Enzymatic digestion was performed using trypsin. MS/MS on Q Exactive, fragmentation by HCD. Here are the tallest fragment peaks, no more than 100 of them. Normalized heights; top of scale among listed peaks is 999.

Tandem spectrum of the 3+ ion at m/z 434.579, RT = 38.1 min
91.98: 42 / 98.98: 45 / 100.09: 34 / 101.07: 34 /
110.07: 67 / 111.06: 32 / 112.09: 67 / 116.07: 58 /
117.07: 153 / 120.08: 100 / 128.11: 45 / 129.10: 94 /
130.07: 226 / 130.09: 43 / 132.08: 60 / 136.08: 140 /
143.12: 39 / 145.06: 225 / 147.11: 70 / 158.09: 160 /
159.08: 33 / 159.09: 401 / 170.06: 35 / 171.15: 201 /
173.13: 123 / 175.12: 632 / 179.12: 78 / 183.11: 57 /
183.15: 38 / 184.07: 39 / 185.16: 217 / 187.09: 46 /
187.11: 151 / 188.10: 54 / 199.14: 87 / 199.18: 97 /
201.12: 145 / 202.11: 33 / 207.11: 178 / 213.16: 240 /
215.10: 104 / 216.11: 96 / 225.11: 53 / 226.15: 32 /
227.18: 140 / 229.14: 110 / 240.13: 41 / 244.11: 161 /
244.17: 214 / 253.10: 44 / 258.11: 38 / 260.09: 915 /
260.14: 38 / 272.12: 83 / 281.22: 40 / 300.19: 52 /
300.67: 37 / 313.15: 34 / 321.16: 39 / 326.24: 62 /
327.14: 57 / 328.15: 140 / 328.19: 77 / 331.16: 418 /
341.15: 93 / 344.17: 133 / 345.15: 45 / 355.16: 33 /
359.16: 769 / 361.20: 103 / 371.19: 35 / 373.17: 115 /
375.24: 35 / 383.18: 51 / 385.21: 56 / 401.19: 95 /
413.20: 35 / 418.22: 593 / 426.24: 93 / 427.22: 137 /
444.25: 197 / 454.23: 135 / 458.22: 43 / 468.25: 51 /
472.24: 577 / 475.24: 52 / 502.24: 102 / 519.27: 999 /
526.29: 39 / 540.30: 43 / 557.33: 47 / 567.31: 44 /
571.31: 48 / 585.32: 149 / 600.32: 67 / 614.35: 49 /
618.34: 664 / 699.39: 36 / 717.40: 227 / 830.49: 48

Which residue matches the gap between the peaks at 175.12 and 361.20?
The match is tryptophan (W): gap 186.08, residue mass 186.08.

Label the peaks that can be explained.
immonium R-NH3 (112.09), a2 (117.07), b2 (145.06), y1-NH3 (158.09), internal-TG (159.08), immonium W (159.09), internal-VV-CO (171.15), internal-VT-CO (173.13), y1 (175.12), internal-VT-H2O (183.11), internal-VI-CO (185.16), internal-DV-CO (187.11), internal-VV (199.14), internal-II-CO (199.18), internal-VT (201.12), internal-VI (213.16), internal-DV (215.10), internal-GW-CO (216.11), internal-II (227.18), internal-GW (244.11), b3 (260.09), y4++ (260.14), internal-GDV (272.12), internal-VVT (300.19), y5-H2O++ (300.67), internal-VII (326.24), internal-TGW-H2O (327.14), internal-DVI (328.19), a4 (331.16), b4-H2O (341.15), y2-NH3 (344.17), internal-TGW (345.15), b4 (359.16), y2 (361.20), internal-GDVI (385.21), y3-NH3 (401.19), y3 (418.22), a5 (444.25), b5-H2O (454.23), b5 (472.24), y4-NH3 (502.24), y4 (519.27), a6 (557.33), b6-H2O (567.31), b6 (585.32), y5-H2O (600.32), y5 (618.34), y6-H2O (699.39), y6 (717.40), y7 (830.49)

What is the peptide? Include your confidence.
1. SGDVIIVVTGWR: 0.99

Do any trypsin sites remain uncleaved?
Zero missed sites.

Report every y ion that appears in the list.
y1, y2, y3, y4, y5, y6 and y7.

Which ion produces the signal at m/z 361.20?
The annotation at m/z 361.20 is y2, which stands for the last 2 residues (WR), charge 1+.